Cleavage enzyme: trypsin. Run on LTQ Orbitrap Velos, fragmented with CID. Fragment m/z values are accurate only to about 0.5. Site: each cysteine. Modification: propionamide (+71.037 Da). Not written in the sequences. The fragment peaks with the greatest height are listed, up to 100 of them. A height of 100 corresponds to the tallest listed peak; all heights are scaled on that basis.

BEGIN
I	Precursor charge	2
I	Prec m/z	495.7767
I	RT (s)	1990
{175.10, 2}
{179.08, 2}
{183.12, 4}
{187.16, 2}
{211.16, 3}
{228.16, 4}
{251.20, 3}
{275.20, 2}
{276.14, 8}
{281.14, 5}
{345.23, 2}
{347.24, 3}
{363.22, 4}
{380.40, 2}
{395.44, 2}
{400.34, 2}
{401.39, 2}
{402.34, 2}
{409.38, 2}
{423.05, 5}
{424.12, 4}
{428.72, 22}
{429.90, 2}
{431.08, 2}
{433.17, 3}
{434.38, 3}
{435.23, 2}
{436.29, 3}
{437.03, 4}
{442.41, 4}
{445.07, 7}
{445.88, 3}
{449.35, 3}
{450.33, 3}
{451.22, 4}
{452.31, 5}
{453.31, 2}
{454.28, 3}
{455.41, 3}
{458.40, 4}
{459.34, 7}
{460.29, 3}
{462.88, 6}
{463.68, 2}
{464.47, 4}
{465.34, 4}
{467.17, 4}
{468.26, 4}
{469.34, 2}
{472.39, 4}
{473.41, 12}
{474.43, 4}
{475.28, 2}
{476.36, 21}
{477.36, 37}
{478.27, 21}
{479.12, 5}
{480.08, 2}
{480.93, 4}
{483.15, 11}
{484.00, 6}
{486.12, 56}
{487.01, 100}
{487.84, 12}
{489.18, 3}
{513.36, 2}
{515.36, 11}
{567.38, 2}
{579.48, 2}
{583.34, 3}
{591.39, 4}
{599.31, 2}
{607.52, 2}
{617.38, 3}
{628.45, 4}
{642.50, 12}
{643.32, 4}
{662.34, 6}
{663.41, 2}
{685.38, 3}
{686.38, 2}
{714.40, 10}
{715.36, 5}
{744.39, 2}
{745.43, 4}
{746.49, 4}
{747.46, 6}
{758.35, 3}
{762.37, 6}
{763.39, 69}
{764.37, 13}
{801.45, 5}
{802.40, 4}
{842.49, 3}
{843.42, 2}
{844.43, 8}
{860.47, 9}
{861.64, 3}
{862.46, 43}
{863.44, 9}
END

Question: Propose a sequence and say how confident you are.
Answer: KVTADLSEK (99%)

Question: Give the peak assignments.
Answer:
211.16	b2-NH3
228.16	b2
276.14	y2
345.23	y3-H2O
363.22	y3
400.34	b4
476.36	y4
487.01	precursor-H2O^2
515.36	b5
591.39	y5
628.45	b6
662.34	y6
663.41	y6 isotope
763.39	y7
764.37	y7 isotope
862.46	y8
863.44	y8 isotope

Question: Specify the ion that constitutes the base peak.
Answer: For m/z 487.01, the assignment is precursor-H2O^2: the whole peptide after loss of water.

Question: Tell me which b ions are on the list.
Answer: b2, b4, b5 and b6.

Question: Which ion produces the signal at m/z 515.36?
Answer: m/z 515.36 = b5; the first 5 residues (KVTAD), charge 1+.

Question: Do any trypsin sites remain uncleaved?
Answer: Number missed: 1, directly after K1.